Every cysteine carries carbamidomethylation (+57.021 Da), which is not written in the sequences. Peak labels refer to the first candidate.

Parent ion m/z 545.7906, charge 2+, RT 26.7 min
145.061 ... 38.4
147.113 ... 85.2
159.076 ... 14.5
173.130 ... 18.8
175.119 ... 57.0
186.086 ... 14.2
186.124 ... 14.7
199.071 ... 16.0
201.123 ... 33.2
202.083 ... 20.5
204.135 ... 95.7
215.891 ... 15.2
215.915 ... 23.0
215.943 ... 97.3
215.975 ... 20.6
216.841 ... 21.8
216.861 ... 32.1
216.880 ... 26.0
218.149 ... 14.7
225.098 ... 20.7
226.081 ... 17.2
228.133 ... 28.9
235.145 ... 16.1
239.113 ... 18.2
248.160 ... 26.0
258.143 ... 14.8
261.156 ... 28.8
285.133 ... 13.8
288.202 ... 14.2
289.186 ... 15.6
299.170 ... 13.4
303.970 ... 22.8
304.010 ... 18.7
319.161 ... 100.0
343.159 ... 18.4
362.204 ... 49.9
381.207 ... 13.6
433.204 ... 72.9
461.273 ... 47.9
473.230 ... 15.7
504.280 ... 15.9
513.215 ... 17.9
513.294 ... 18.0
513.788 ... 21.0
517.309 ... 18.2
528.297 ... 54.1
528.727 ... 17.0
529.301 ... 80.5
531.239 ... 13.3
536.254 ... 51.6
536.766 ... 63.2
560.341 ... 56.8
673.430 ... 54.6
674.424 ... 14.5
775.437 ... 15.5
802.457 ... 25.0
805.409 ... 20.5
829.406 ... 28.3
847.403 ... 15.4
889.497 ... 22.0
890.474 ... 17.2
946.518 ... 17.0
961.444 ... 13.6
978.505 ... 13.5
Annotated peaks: 147.113 is y1 +K; 261.156 is y2 +N; 362.204 is y3 +T; 461.273 is y4 +V; 560.341 is y5 +V; 673.430 is y6 +I; 802.457 is y7 +E; 889.497 is y8 +S; 946.518 is y9 +G; 145.061 is b2 +SG; 202.083 is b3 +G; 531.239 is b6 +SEI
Proposed peptide: SGGSEIVVTNK (firm, 99%)
Modified residues: none; Error: +0.0 ppm; Intensity explained: 24%; Backbone bonds with an ion: 9 of 10; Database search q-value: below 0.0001

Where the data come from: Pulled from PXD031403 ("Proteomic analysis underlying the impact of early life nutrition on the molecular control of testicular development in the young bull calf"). The biological source of the sample is Bos taurus. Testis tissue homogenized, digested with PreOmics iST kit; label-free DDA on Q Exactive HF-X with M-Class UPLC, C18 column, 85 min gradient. Sample details: material: testes parenchyma. The protein sample was treated with trypsin for digestion. How were the ions fragmented? By HCD.